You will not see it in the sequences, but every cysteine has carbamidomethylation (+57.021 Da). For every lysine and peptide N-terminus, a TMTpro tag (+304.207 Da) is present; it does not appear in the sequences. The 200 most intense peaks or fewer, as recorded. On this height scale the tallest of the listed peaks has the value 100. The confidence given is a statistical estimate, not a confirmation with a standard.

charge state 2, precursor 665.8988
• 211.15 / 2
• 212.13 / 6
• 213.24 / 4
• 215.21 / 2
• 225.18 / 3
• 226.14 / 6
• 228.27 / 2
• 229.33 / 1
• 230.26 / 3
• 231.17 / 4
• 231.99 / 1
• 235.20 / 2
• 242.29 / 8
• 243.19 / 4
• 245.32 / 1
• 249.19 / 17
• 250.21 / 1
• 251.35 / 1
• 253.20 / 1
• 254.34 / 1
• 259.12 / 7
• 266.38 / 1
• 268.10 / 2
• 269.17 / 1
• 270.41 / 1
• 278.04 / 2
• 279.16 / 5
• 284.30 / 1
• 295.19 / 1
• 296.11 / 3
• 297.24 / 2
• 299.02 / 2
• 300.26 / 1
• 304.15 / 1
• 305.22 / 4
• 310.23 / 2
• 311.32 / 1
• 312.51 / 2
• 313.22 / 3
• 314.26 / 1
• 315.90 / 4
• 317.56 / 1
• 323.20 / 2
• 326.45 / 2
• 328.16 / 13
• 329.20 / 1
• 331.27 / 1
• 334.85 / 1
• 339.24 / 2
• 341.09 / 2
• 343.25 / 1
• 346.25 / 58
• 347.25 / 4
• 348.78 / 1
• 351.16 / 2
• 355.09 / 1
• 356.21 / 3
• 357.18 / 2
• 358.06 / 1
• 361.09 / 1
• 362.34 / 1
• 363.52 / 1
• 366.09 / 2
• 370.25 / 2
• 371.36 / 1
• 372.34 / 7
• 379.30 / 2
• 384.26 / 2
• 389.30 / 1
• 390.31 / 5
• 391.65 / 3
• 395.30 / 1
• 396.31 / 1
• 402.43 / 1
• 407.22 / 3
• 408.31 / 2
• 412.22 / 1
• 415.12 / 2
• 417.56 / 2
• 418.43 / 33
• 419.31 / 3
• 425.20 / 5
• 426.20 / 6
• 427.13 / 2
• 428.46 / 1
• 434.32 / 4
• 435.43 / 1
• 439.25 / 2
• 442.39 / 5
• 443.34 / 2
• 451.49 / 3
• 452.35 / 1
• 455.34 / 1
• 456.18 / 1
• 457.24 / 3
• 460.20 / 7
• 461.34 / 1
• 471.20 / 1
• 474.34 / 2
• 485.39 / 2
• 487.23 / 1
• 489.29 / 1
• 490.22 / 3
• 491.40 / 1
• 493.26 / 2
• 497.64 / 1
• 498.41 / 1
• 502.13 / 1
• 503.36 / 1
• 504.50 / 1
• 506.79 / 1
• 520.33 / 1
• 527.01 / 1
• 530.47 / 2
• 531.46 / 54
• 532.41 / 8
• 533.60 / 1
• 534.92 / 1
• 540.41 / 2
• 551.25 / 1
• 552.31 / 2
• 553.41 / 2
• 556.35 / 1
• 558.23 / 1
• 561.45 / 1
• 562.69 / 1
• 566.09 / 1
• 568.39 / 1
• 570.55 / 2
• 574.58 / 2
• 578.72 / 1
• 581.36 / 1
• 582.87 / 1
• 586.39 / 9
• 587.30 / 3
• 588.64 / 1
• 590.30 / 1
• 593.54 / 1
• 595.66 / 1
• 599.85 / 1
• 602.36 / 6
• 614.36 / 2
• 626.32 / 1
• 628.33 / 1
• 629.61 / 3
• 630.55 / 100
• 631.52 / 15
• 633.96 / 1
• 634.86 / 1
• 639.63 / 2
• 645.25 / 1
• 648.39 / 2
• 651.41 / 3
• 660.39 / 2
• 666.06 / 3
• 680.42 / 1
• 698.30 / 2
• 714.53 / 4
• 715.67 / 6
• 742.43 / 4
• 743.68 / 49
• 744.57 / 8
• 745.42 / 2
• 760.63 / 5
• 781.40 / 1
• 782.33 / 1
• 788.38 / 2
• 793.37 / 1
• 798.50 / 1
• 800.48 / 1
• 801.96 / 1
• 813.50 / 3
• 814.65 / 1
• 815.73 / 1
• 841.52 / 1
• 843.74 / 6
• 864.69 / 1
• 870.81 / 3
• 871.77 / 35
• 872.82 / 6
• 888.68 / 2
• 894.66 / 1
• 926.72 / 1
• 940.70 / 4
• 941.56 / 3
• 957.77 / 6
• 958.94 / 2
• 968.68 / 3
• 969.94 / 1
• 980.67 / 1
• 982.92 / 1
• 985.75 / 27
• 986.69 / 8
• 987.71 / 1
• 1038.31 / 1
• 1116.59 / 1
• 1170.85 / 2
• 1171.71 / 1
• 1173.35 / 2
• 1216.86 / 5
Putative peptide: LIVIQNPTE (confidence 99%)
Formula: C54[13C]7H104N12[15N]2O18; Monoisotopic mass: 1329.7829 Da; Mass error: +0.1 ppm; Bond coverage: 7 of 8; Organism: Homo sapiens; Observed mass: 1329.783 Da; Specificity: one end was not made by the enzyme; Residues whose order the peaks leave open: T8-E9
Fragment ions: 231.17 [y2-H2O], 249.19 [y2], 328.16 [y3-H2O], 346.25 [y3], 390.31 [a1], 418.43 [b1], 419.31 [b1+i], 460.20 [y4], 461.34 [y4+i], 531.46 [b2], 532.41 [b2+i], 630.55 [b3], 631.52 [b3+i], 715.67 [a4], 743.68 [b4], 744.57 [b4+i], 871.77 [b5], 872.82 [b5+i], 957.77 [a6], 968.68 [b6-NH3], 985.75 [b6], 986.69 [b6+i]

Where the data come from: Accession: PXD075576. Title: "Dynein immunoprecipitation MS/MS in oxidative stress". The sample material stems from Homo sapiens. The sample was digested using trypsin. Setup: Orbitrap Eclipse, HCD. Fragment m/z values are accurate only to about 0.5.